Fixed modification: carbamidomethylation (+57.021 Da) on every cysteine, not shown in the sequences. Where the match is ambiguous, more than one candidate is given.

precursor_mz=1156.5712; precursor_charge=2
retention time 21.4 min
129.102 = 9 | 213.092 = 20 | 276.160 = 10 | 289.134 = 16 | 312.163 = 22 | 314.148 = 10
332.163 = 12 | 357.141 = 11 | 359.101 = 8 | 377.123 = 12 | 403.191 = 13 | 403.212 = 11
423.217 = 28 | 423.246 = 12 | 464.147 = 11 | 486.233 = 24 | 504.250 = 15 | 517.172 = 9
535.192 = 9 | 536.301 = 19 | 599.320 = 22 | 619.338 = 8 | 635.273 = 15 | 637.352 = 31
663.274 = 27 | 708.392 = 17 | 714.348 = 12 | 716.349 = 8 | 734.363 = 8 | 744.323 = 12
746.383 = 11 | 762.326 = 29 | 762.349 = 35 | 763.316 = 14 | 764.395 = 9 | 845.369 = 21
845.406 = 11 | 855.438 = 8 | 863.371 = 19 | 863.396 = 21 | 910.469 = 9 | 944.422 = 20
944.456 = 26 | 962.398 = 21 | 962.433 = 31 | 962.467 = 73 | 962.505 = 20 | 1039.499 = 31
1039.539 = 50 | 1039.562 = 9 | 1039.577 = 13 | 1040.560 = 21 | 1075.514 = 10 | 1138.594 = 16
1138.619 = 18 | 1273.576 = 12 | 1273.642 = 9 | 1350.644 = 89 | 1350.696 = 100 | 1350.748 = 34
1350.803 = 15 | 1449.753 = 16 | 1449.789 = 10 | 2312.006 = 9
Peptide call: KCSESAVTVPDVPSFATLFEK
Estimated confidence: confident, 99%
Close rivals: none close
PTMs: only the fixed ones | Calculated mass: 2311.1406 Da | Explained intensity: 49% | Bonds covered: 13 of 20 | Observed mass: 2311.128 Da | Order not fixed by the main ion series: K1-C2, S3-A6, P10-D11, P13-S14, E20-K21
Labelled peaks:
129.102  y1-H2O
276.160  y2
289.134  b2
314.148  internal-PSF-H2O
332.163  internal-PSF
403.191  internal-PSFA
423.217  y3
464.147  internal-CSES
504.250  internal-PSFAT
536.301  y4
619.338  y5-H2O
635.273  a6
637.352  y5
663.274  b6
708.392  y6
744.323  b7-H2O
762.349  b7
845.369  b8-H2O
855.438  y7
863.396  b8
944.456  b9-H2O
962.467  b9
1039.539  y9
1138.619  y10
1273.642  b12
1350.696  y12
1449.753  y13

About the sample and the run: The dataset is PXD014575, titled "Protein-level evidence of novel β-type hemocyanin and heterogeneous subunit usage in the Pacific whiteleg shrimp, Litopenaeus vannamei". Sampled organism(s): Penaeus vannamei. Hemolymph hemocyanin dodecamer and hexamer fractions were separated by size-exclusion HPLC, reduced with DTT, alkylated with iodoacetic acid, digested with trypsin and cleaned on Strata-X SPE. Nano C18 LC was run on a TripleTOF 5600 in positive data-dependent acquisition mode. The peptides result from digestion with trypsin. The instrument used was TripleTOF 5600.